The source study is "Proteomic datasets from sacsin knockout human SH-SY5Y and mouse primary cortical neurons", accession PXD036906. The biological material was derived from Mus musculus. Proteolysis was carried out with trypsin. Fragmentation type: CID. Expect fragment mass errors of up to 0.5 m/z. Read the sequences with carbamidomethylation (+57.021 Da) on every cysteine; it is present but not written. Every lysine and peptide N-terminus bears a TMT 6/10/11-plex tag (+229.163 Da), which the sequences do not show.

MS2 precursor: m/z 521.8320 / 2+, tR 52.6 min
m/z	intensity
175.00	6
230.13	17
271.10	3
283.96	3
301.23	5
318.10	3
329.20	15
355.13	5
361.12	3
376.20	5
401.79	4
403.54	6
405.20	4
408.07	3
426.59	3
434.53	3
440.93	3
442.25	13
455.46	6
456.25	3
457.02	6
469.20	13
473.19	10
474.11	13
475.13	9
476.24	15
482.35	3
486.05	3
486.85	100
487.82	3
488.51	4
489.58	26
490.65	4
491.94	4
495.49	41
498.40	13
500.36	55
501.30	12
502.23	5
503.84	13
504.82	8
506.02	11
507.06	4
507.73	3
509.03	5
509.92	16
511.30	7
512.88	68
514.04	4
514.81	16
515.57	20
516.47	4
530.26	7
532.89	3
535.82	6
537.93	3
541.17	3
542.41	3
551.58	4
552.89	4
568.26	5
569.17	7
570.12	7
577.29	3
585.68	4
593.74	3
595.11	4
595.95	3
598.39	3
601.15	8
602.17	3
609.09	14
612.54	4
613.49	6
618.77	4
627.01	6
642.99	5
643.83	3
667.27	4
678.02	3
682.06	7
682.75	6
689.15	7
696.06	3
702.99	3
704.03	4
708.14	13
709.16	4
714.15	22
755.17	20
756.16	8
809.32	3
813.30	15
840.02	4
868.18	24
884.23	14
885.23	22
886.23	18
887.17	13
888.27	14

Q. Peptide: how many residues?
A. 7 residues.

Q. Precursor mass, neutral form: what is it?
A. The value is 1041.649 Da, the product of (m/z − 1.00728) and 2.

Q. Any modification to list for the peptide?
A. No modifications to list.

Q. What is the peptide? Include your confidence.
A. VLANQLR
Estimated confidence: 90%

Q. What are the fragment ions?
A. 175.00 -> y1, 329.20 -> b1, 442.25 -> b2, 512.88 -> prec-H2O^2, 601.15 -> y5, 602.17 -> y5 13C, 609.09 -> b4-H2O, 714.15 -> y6, 755.17 -> b5, 756.16 -> b5 13C, 868.18 -> b6

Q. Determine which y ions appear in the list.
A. y1, y5 and y6.

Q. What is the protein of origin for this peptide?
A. human endogenous retrovirus K endopeptidase (gag, Q61213), residues 148 to 154.

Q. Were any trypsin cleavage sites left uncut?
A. No missed sites.